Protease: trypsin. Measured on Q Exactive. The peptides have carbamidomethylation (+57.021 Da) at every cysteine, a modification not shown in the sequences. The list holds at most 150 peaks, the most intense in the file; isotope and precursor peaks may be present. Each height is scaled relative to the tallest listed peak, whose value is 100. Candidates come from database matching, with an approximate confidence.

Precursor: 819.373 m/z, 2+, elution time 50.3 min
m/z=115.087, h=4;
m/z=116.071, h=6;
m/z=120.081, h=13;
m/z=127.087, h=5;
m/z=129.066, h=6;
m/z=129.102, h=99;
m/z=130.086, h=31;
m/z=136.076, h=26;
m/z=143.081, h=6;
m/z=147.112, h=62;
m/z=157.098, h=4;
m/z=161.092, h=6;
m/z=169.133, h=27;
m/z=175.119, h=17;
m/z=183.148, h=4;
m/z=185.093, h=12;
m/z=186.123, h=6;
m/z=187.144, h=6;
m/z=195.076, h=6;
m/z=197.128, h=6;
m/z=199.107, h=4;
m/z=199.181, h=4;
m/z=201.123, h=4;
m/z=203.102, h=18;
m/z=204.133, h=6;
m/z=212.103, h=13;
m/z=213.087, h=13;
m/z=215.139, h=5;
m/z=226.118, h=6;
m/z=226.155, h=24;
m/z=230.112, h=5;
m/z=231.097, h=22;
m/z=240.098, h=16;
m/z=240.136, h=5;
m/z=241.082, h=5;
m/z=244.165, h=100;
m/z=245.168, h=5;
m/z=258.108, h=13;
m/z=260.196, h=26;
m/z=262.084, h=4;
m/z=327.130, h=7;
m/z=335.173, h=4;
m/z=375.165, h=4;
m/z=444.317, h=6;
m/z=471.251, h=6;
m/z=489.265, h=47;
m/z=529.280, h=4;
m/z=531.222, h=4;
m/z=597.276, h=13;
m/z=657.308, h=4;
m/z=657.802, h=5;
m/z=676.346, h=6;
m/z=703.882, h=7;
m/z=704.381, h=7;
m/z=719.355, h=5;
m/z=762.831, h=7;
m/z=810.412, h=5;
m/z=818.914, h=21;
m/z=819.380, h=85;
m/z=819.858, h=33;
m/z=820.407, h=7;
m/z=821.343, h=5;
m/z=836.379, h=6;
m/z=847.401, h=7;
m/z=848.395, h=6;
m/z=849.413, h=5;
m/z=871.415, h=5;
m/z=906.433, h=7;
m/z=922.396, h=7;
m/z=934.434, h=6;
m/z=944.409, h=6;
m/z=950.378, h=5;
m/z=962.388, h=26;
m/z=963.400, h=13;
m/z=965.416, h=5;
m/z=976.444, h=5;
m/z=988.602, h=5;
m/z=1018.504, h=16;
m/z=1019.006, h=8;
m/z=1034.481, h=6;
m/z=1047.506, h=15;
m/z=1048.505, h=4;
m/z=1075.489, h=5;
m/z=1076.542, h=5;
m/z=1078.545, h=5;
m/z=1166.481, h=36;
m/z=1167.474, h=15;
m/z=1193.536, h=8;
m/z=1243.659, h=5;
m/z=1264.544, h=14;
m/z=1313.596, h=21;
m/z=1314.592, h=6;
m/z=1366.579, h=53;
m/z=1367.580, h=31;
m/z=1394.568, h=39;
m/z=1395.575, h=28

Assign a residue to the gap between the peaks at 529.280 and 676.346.
A difference of 147.066 is observed; it matches phenylalanine (F), residue mass 147.068.

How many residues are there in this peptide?
A total of 14 residues.

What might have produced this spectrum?
ITDDDRMDFGPMPK (prob. 90%)

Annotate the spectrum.
120.081 Imm-F; 129.102 y1-H2O; 130.086 y1-NH3; 147.112 y1; 187.144 a2; 197.128 b2-H2O; 215.139 b2; 226.155 y2-H2O; 244.165 y2; 245.168 y2 13C; 529.280 y5; 597.276 y10 2+; 676.346 y6; 762.831 y13 2+; 962.388 b8; 963.400 b8 13C; 1166.481 b10; 1167.474 b10 13C; 1193.536 y10; 1366.579 a12; 1367.580 a12 13C; 1394.568 b12; 1395.575 b12 13C

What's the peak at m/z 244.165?
The signal at m/z 244.165 is annotated y2: the last 2 residues (PK), charge 1+.